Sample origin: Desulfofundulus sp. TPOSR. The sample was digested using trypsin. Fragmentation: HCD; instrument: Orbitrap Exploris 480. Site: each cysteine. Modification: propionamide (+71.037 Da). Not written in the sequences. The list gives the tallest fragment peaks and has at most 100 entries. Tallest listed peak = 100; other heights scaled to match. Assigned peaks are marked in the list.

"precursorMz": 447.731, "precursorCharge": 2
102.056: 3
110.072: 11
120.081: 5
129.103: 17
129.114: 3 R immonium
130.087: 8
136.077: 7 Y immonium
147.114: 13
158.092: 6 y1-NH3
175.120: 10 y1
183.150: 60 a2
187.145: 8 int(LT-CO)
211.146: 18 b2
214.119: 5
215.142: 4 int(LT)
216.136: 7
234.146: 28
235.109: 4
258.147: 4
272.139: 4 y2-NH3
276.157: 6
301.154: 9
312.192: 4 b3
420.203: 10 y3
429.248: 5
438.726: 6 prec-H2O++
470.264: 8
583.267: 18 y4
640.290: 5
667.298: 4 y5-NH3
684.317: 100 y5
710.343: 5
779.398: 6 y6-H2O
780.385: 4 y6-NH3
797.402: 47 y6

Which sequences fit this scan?
PLTYMNR - 0.99